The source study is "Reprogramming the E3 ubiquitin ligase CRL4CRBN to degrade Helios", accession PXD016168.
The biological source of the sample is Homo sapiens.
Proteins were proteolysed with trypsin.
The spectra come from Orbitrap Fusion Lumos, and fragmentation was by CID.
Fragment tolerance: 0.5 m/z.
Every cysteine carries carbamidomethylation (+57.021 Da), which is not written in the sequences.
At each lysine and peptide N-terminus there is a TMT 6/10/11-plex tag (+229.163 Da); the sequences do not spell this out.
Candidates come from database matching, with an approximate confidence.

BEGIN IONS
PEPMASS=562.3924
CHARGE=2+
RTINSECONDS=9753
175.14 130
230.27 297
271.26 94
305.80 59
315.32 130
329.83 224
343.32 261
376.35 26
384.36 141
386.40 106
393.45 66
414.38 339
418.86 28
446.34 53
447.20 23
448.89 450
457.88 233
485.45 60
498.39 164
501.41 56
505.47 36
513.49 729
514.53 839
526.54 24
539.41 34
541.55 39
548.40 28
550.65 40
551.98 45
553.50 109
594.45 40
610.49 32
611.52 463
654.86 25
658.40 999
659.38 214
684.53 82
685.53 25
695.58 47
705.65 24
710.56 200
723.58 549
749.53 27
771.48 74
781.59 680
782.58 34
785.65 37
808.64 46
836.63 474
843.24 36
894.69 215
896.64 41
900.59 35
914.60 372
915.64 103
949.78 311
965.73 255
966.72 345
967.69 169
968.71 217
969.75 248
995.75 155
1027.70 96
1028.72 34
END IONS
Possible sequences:
#1 IVAPLLLR (uncertain, 45%)
#2 LVAPLLLR (uncertain, 45%)
#3 IAVPLLLR (outside chance, 10%)
Peaks accounted for, taking the likeliest candidate: y4 = 514.53, b3 = 513.49, y7 = 781.59, b5 = 723.58, b6 = 836.63, y5 = 611.52, a2 = 414.38, b7 = 949.78, b1 = 343.32, y3-NH3 = 384.36, a1 = 315.32, y1 = 175.14, prec-H2O 2+ = 553.50, y2-NH3 = 271.26, a3 = 485.45, a5 = 695.58, a6 = 808.64, y5-NH3 = 594.45, y7 iso1 = 782.58, b4 = 610.49, b5-H2O = 705.65